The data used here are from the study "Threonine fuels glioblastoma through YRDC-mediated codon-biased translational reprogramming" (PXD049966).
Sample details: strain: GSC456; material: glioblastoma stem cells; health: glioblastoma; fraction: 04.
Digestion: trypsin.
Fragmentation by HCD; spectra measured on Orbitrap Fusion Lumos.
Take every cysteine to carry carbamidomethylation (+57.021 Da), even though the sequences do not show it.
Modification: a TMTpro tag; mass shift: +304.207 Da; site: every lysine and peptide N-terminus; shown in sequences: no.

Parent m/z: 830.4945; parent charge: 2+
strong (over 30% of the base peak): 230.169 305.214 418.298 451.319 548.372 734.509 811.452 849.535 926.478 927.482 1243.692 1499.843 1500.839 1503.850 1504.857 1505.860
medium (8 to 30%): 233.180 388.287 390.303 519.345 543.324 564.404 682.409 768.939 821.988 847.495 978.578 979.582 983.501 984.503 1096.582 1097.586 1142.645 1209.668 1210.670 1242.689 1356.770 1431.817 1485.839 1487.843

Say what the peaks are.
* 451.319 = y1 +K
* 564.404 = y2 +L
* 734.509 = y4 +GL
* 849.535 = y5 +N(deam)
* 978.578 = y6 +E
* 1242.689 = y8 +TY
* 418.298 = b1 +L
* 519.345 = b2 +T
* 682.409 = b3 +Y
* 811.452 = b4 +E
* 926.478 = b5 +N(deam)
* 983.501 = b6 +G
* 1096.582 = b7 +L
* 1209.668 = b8 +L
* 390.303 = a1
* 821.988 = precursor-17^2+
* 305.214 = cleaved tag
* 927.482 = b5 isotope
* 979.582 = y6 isotope
* 984.503 = b6 isotope
* 1097.586 = b7 isotope

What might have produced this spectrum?
LTYEN(deam)GLLK 0.99

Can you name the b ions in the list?
b1, b2, b3, b4, b5, b6, b7 and b8.

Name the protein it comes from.
Cation-independent mannose-6-phosphate receptor (IGF2R, P11717), residues 1302 to 1310.